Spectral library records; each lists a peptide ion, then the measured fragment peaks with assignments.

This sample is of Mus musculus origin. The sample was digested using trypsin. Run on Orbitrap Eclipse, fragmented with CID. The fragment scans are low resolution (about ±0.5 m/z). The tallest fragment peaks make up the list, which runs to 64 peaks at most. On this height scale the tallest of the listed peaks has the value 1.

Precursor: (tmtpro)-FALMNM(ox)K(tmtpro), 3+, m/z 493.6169
299.86: 0.186 "y_2(2+)"
312.12: 0.090
348.18: 0.204
356.79: 0.826 "y_3(2+)"
359.70: 0.120
372.79: 0.321
373.40: 0.085
381.82: 0.083
384.30: 0.081 "b_4(2+)"
388.34: 0.085
392.42: 0.091
399.02: 0.158
399.91: 0.101
413.75: 0.615
422.39: 0.375 "y_4(2+)"
429.07: 0.240
437.60: 0.065
441.43: 0.097 "b_5(2+)"
444.43: 0.088
449.18: 0.098
450.23: 0.115
451.37: 0.807 "y_1"
452.50: 0.117 "y_1 13C"
454.58: 0.070
459.34: 0.123
460.52: 0.087
464.14: 0.250
466.55: 0.425
470.18: 0.096
472.72: 0.533
474.59: 0.140
475.20: 0.072
477.49: 0.129
478.96: 1.000 "y_5(2+)"
482.04: 0.452
483.12: 0.066
483.86: 0.149
484.75: 0.175
487.59: 0.435
508.18: 0.210
514.84: 0.973
523.36: 0.119 "b_2"
524.11: 0.160
540.04: 0.703
565.69: 0.282
566.42: 0.104
568.37: 0.396
593.02: 0.113
598.39: 0.094 "y_2"
604.31: 0.066
606.43: 0.072
636.34: 0.569 "b_3"
637.34: 0.140 "b_3 13C"
659.16: 0.182
659.88: 0.161
660.48: 0.160
661.12: 0.151
662.38: 0.750
695.40: 0.104 "y_3-NH3"
712.28: 0.084 "y_3"
735.50: 0.150
743.52: 0.066
767.50: 0.534 "b_4"
881.56: 0.067 "b_5"
Estimated confidence: near certain, 99%